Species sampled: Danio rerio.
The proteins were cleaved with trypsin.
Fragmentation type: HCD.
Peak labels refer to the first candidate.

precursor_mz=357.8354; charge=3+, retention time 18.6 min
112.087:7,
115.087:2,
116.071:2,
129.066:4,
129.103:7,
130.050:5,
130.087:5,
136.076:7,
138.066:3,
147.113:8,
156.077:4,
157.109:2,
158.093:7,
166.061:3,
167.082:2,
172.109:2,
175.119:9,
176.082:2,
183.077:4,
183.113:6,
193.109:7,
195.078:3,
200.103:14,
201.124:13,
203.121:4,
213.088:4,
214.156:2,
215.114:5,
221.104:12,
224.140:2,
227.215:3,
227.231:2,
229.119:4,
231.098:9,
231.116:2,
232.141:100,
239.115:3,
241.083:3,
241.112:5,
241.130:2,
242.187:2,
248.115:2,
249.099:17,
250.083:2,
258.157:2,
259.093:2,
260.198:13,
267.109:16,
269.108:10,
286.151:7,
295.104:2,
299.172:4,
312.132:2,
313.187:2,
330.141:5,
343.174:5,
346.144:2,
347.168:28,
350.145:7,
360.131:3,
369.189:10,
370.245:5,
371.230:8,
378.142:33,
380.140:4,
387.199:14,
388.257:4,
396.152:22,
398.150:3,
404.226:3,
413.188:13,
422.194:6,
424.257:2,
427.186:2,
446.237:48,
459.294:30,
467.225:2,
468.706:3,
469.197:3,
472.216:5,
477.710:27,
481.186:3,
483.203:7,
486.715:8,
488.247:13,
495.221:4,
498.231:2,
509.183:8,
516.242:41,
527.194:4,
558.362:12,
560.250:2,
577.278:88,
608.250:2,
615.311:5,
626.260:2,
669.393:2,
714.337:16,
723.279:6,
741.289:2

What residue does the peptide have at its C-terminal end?
Arginine, R.

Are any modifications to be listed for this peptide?
Modifications to report: none.

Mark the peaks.
y1	175.119
y2	232.141
y3	347.168
y4	446.237
y5	577.278
y6	714.337
y7^2+	422.194
y8^2+	486.715
b2	229.119
b4	495.221
b4^2+	248.115
b5	626.260
y1-H2O	157.109
y1-NH3	158.093
y2-NH3	215.114
y3-NH3	330.141
y5-NH3	560.250
y7-H2O^2+	413.188
y8-H2O^2+	477.710
b5-H2O	608.250
a2	201.124
a4	467.225
int(MV-CO)	203.121
int(EE-CO)	231.098
int(MV)	231.116
int(EH-CO)	239.115
int(EE-H2O)	241.083
int(HM-CO)	241.112
int(EH-H2O)	249.099
int(EE)	259.093
int(EH)	267.109
int(HM)	269.108
int(MVD)	346.144
int(EEH-H2O)	378.142
int(EHM-H2O)	380.140
int(EEH)	396.152
int(EHM)	398.150
int(HMVD)	483.203
int(EEHM)	527.194
Imm-R-NH3	112.087

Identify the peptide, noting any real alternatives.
{"VEEHMVDGR": "firm"}
Probably mixed in: RETEVAQLK, 3+, precursor 358.54. Ions: y1 147.113, y2 260.198, b2 286.151, b3 387.199, y3 388.257, y4 459.294, b4 516.242, y5 558.362, b5 615.311